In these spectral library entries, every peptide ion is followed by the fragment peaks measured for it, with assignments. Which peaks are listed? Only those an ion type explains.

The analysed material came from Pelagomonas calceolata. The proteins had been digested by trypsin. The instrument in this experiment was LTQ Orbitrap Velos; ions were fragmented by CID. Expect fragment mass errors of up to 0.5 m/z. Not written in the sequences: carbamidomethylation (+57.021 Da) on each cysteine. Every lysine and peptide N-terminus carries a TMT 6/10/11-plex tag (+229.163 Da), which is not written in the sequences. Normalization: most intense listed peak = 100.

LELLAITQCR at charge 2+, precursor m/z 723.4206
585.4 = 100 = b3, 769.5 = 100 = b5, 472.3 = 94 = b2
974.7 = 59 = y8, 748.4 = 56 = y6, 882.7 = 54 = b6
861.5 = 54 = y7, 1103.7 = 52 = y9, 698.5 = 47 = b4
343.3 = 37 = b1, 677.4 = 33 = y5, 586.4 = 28 = b3 M+1
883.6 = 25 = b6 M+1, 564.3 = 25 = y4, 975.7 = 25 = y8 M+1
749.4 = 23 = y6 M+1, 473.3 = 20 = b2 M+1, 862.5 = 20 = y7 M+1
670.5 = 19 = a4, 1104.7 = 19 = y9 M+1, 983.7 = 17 = b7
315.2 = 16 = a1, 557.4 = 16 = a3, 444.3 = 15 = a2
547.2 = 12 = y4-NH3, 965.7 = 11 = b7-H2O, 854.6 = 10 = a6
Chance of being right: 99%

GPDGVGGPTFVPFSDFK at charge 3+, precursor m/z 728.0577
549.0 = 100 = b10-H2O^2+, 969.6 = 76 = y6, 607.5 = 71 = b11^2+
485.4 = 68 = y6^2+, 970.6 = 30 = y6 M+1, 1213.7 = 23 = b11
557.8 = 22 = b10^2+, 1214.7 = 16 = b11 M+1, 523.4 = 14 = y2
475.3 = 12 = b9-H2O^2+, 484.3 = 11 = b9^2+, 1114.6 = 9 = b10
534.8 = 8 = y7^2+, 655.4 = 8 = b5, 949.5 = 7 = b9-H2O
638.6 = 7 = y3, 376.3 = 7 = y1, 967.6 = 5 = b9
1068.7 = 5 = y7, 769.4 = 5 = b7, 1115.7 = 4 = b10 M+1
950.7 = 3 = b9-H2O M+1, 656.3 = 3 = b5 M+1, 524.3 = 3 = y2 M+1
770.4 = 2 = b7 M+1, 499.2 = 2 = b3, 773.0 = 2 = b14^2+
Chance of being right: 99%

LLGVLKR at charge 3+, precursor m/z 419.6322
541.8 = 100 = b6^2+, 513.6 = 40 = b3, 612.4 = 36 = b4
457.7 = 33 = y6^2+, 175.1 = 31 = y1, 343.4 = 21 = b1
456.6 = 13 = b2, 613.4 = 8 = b4 M+1, 725.6 = 6 = b5
Chance of being right: 99%

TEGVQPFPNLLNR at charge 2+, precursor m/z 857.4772
970.5 = 100 = y8, 744.3 = 74 = b5, 616.3 = 48 = b4
971.6 = 48 = y8 M+1, 988.5 = 38 = b7, 726.5 = 30 = y6
517.2 = 29 = b3, 745.5 = 28 = b5 M+1, 460.4 = 25 = b2
588.3 = 19 = a4, 989.6 = 18 = b7 M+1, 813.5 = 14 = a6
716.4 = 13 = a5, 727.5 = 12 = y6 M+1, 331.2 = 12 = b1
709.4 = 12 = y6-NH3, 1383.6 = 11 = y12, 617.4 = 10 = b4 M+1
Chance of being right: 99%